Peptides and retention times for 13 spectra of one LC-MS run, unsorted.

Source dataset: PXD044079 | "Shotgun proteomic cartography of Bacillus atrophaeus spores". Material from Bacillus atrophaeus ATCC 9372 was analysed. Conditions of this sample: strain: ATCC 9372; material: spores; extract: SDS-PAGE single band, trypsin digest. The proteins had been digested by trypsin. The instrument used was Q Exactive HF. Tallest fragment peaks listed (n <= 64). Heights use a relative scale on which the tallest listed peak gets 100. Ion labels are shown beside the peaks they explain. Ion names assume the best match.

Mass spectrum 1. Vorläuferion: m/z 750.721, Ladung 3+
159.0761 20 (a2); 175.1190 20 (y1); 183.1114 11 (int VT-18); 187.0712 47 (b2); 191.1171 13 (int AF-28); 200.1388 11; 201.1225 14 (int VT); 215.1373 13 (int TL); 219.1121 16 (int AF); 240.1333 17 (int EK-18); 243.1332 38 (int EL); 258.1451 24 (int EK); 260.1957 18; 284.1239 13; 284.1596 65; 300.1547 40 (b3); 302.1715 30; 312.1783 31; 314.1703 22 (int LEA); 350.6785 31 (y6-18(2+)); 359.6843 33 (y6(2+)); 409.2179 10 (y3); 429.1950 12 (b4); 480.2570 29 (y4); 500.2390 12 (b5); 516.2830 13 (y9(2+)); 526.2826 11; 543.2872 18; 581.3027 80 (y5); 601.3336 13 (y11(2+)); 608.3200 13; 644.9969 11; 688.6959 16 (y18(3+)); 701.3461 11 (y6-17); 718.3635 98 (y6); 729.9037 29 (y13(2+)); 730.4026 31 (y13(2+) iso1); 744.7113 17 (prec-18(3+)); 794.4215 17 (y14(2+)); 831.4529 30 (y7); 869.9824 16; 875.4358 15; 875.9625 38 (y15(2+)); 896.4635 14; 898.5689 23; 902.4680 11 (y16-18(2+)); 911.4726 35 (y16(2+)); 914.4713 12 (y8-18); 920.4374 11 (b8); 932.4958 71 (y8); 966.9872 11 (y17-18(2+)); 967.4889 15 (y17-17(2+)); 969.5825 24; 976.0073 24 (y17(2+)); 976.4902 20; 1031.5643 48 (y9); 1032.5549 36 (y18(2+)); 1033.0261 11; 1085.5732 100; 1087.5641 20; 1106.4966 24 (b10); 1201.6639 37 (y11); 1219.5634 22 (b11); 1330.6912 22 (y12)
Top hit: GELEAYEKEGIVTLHTAFSR [high, 99%]
Elution time: 105.8 minutes

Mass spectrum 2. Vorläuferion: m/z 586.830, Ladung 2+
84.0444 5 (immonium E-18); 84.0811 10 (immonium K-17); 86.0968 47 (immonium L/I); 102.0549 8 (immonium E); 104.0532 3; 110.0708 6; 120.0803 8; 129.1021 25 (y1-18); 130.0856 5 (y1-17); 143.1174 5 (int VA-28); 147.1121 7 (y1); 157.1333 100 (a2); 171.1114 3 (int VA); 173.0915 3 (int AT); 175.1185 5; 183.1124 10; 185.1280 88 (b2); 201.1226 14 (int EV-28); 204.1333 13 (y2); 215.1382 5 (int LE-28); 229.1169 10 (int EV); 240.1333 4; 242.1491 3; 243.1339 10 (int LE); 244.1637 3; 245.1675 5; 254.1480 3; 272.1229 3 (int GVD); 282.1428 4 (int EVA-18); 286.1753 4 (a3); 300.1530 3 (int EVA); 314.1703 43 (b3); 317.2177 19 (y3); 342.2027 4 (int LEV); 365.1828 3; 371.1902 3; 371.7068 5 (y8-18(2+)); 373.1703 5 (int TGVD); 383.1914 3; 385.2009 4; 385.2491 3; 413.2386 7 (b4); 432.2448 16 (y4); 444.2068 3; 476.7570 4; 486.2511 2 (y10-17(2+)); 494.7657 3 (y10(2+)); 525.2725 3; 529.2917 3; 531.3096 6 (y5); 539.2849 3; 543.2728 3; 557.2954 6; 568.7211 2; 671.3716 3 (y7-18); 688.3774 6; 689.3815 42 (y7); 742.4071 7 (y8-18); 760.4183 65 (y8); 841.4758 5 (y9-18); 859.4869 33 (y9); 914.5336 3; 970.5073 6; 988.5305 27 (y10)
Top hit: ALEVATGVDLGK [high, 99%]
Elution time: 77.5 minutes

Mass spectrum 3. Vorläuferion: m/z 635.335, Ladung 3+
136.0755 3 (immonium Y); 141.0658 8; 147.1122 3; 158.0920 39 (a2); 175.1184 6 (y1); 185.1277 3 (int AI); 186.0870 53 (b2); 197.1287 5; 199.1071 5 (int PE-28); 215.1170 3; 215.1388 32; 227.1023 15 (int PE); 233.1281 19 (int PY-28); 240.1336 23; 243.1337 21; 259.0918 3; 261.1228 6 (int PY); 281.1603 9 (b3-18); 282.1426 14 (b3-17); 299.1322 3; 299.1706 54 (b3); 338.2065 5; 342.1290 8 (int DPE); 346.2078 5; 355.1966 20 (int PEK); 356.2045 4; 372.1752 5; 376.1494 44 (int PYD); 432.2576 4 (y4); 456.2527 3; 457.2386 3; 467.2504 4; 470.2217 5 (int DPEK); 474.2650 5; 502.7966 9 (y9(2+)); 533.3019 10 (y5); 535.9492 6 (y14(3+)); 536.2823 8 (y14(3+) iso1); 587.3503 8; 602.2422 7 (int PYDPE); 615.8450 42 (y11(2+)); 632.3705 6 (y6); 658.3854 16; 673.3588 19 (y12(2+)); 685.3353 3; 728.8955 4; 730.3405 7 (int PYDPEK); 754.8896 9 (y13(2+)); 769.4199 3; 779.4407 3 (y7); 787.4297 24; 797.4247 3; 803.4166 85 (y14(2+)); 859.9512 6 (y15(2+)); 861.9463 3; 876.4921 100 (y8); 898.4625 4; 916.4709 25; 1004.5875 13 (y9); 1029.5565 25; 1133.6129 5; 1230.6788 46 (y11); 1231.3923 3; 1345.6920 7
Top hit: NAIPYDPEKPFVTSGIR [high, 99%]
Elution time: 85.5 minutes

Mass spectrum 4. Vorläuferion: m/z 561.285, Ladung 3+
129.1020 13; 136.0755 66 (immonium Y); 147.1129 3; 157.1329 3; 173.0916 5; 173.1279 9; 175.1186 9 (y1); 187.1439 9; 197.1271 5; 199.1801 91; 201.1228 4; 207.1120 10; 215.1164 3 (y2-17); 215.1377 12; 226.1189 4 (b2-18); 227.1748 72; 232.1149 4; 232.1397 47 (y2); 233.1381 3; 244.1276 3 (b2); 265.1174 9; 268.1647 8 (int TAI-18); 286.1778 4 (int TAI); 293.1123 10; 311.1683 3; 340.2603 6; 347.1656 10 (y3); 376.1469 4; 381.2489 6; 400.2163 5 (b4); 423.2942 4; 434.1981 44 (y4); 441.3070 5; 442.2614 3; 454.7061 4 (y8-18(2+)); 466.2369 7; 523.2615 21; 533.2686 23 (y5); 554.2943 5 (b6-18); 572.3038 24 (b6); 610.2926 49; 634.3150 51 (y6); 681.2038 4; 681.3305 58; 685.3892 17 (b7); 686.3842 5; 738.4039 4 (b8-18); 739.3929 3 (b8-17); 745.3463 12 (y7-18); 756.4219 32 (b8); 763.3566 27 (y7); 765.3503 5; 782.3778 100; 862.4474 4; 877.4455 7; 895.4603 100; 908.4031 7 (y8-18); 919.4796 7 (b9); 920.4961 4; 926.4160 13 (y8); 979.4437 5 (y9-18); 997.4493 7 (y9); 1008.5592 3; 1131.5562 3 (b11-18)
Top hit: DKGVTAIAYETVSDGR [high, 99%]
Probable co-eluting peptide: LIITASGGSFR [z=2] - 227.1748 (b2) | 340.2603 (b3) | 441.3070 (b4) | 466.2369 (y4) | 523.2615 (y5) | 610.2926 (y6) | 681.3305 (y7) | 782.3778 (y8) | 895.4603 (y9)
Elution time: 74.0 minutes

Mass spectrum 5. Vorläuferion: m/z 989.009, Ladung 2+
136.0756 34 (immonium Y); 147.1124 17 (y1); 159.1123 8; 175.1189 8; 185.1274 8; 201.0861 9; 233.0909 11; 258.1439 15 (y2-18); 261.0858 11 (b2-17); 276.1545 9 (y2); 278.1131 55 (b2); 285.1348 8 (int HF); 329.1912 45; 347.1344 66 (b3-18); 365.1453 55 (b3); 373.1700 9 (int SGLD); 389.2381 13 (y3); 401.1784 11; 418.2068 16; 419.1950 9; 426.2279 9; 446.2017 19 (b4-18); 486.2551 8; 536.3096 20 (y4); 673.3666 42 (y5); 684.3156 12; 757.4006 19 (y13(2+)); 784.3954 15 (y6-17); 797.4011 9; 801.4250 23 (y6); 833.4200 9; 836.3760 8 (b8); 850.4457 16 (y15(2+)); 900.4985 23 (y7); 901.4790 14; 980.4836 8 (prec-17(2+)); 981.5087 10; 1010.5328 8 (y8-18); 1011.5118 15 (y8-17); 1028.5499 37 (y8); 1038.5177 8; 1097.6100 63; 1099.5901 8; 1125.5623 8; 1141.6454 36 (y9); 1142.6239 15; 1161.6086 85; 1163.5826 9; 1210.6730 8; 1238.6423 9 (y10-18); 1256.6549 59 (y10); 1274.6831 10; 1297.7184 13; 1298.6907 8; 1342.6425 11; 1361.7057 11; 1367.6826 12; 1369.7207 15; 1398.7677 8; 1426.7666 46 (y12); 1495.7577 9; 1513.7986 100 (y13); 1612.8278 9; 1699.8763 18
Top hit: YNSVSGLDIQVQHFLEK [high, 99%]
Elution time: 106.1 minutes

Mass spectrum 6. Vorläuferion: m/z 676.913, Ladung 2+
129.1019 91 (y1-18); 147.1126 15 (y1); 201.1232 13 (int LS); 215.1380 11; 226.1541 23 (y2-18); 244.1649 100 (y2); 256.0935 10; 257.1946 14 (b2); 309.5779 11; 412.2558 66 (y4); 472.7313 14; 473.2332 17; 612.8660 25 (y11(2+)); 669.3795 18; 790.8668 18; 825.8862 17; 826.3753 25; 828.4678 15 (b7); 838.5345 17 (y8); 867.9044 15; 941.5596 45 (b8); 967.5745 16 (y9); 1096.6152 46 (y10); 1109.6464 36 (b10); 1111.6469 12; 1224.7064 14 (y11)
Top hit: KKEELSLLPAPK [high, 99%]
Elution time: 49.7 minutes

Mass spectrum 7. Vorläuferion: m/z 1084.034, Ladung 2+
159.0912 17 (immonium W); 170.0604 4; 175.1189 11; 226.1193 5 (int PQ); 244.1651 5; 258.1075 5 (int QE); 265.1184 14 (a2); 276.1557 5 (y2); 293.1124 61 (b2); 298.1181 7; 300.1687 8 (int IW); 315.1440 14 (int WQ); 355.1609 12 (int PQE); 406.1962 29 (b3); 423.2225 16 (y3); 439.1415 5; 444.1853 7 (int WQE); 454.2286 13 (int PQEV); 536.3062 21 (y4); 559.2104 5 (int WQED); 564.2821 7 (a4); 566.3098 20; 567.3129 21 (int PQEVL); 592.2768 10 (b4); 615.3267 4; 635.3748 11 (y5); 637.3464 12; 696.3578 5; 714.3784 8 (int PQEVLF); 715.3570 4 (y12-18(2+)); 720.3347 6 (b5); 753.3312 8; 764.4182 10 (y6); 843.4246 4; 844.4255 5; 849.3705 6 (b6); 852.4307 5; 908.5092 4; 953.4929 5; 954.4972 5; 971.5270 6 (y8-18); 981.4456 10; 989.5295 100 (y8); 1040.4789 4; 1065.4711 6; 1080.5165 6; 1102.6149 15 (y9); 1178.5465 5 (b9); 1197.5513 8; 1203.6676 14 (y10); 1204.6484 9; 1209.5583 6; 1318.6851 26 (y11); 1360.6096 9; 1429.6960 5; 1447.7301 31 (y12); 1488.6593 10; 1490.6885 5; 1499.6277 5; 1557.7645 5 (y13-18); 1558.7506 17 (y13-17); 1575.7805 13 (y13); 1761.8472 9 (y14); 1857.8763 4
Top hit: YEIWQEDTLPQEVLFEK [high, 99%]
Elution time: 115.3 minutes

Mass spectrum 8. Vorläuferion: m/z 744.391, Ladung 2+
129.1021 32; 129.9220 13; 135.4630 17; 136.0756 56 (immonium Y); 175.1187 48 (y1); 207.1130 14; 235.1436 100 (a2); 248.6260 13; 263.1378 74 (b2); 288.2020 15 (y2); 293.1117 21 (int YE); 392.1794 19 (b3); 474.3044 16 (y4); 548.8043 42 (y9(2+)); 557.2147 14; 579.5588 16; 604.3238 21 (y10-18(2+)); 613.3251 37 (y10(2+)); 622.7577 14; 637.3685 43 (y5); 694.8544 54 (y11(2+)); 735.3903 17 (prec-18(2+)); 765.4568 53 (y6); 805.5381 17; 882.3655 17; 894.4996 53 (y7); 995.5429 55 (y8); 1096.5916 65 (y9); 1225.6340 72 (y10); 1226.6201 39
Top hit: VYETTEKYSVLR [high, 99%]
Elution time: 52.1 minutes

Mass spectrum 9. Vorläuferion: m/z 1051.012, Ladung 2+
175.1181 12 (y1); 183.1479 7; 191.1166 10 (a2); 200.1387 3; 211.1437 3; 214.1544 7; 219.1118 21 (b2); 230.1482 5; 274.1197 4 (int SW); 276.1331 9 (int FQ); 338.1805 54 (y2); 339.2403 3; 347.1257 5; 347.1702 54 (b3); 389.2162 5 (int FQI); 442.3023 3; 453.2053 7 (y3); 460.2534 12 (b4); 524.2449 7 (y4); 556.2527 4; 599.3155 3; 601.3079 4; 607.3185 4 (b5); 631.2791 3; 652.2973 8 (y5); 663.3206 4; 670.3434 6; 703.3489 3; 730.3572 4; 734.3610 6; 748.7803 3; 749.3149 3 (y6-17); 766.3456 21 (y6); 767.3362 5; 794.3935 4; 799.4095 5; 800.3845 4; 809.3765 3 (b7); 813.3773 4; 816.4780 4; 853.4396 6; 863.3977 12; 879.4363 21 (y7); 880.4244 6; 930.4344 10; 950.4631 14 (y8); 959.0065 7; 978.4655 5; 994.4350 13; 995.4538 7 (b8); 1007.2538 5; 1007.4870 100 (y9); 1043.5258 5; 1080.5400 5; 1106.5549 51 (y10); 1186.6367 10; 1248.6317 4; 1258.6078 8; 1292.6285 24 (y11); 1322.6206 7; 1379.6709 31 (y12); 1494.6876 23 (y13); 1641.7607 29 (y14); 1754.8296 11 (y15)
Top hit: AFQIFDSWVGALNQADYR [high, 99%]
Elution time: 119.3 minutes

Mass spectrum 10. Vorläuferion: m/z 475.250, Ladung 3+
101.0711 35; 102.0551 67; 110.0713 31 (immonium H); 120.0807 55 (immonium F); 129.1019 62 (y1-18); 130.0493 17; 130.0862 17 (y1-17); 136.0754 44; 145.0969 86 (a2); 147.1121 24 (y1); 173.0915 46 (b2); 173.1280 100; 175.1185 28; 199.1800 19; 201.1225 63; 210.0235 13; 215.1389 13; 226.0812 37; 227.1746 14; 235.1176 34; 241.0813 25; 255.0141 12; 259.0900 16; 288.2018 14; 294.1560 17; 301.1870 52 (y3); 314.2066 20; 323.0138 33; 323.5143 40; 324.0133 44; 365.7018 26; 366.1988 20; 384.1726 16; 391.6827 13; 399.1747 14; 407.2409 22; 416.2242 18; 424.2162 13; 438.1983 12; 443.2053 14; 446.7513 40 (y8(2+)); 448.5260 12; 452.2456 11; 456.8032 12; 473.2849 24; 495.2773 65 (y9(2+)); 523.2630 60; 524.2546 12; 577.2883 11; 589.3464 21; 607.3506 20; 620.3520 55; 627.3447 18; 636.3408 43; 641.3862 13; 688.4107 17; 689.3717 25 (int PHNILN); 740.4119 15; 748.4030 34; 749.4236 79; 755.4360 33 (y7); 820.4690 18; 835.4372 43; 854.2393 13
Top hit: TAFDPHNILNPGK [high, 99%]
Probable co-eluting peptide: TVLIFGGSR [z=2] - 175.1185 (y1) | 201.1225 (b2) | 314.2066 (b3) | 523.2630 (y5) | 636.3408 (y6) | 749.4236 (y7)
Elution time: 78.8 minutes

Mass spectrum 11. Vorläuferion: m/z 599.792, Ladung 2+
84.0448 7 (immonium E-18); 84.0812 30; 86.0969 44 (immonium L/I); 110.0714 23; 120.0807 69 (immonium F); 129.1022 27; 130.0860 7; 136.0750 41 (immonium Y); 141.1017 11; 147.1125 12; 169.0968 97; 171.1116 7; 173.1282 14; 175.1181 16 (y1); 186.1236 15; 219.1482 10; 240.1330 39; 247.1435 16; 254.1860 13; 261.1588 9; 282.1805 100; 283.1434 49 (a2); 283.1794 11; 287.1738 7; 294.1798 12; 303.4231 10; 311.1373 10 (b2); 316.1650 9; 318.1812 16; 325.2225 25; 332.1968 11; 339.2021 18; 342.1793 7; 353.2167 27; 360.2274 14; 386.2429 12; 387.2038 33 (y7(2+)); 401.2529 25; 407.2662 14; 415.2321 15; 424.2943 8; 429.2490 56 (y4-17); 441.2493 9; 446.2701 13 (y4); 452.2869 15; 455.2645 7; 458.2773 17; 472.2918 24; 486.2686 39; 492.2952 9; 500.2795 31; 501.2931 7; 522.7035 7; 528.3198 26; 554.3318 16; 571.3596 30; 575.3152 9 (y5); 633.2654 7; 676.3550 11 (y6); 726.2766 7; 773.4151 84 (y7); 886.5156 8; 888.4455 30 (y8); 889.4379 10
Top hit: FYDPTEGTIR [high, 99%]
Elution time: 72.1 minutes

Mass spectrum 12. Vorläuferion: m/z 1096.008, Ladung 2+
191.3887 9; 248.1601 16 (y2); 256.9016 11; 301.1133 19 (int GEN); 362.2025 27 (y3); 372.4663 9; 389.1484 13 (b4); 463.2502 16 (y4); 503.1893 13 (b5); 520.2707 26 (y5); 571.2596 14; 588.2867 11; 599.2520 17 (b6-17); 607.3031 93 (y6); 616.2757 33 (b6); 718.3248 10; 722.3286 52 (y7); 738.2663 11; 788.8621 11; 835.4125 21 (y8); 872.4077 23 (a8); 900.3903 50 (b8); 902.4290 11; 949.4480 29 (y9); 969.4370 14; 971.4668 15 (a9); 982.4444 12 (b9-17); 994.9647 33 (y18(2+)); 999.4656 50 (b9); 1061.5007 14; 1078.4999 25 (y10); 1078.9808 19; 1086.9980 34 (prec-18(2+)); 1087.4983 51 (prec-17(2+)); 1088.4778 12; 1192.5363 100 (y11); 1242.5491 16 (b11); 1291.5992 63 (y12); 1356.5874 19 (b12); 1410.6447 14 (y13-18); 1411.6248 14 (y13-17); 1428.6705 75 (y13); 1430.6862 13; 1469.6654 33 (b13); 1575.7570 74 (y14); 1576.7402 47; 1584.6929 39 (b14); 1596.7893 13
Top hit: AMGENIFHVNENIDSGTNTK [high, 99%]
Elution time: 78.2 minutes

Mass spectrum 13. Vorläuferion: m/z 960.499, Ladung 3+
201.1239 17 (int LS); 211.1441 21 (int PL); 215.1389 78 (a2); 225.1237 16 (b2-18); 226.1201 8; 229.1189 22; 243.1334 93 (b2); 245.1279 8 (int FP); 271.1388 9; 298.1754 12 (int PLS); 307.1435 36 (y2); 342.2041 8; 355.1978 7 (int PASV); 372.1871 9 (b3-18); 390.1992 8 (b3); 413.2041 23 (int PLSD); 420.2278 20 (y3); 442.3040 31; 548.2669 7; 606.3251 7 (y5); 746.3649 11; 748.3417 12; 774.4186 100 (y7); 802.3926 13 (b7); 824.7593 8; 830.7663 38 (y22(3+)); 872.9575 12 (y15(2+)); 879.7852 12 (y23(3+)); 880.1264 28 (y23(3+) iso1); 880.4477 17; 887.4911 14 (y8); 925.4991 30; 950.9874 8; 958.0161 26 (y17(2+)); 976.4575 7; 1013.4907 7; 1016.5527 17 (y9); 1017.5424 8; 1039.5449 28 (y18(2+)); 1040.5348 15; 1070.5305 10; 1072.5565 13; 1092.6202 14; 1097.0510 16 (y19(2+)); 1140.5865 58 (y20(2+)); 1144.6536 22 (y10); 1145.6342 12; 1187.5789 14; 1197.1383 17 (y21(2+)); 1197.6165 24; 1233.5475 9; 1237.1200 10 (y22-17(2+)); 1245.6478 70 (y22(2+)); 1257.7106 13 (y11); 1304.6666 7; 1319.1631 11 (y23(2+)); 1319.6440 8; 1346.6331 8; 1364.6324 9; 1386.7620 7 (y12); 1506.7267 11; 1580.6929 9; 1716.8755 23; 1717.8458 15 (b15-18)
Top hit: ELFPLSDYGLTEQEIKEIPASVIC[+57.0215]K [high, 99%]
Elution time: 115.7 minutes